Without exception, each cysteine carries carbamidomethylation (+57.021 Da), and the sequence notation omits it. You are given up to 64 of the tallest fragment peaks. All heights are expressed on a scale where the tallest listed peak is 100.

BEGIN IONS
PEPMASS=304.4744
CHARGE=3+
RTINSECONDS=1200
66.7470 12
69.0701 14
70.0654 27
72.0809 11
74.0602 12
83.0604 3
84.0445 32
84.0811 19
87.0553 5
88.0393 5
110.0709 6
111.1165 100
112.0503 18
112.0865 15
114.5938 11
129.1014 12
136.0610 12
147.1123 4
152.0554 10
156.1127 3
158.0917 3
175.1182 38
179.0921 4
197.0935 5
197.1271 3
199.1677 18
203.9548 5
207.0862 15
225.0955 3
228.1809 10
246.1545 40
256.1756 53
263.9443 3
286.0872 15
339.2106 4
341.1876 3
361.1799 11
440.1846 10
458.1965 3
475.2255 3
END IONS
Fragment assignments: 175.1182 (y1); 246.1545 (y2); 361.1799 (y3); 475.2255 (y4); 256.1756 (b2); 158.0917 (y1-NH3); 458.1965 (y4-NH3); 339.2106 (b3-H3PO4); 228.1809 (a2); 72.0809 (imm V); 87.0553 (imm N); 88.0393 (imm D); 112.0865 (imm R-NH3)
First choice: RVT[+79.9663]NDAR - confident, 99%
Error: -0.9 ppm
Share of listed intensity explained: 35%
Cleavages seen: 5 of 6
Stretches of unproven order: R1-V2

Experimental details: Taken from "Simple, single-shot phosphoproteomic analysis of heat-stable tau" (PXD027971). The study covers Macaca mulatta and Rattus norvegicus. The digest was prepared with trypsin. Spectra were acquired on Q Exactive.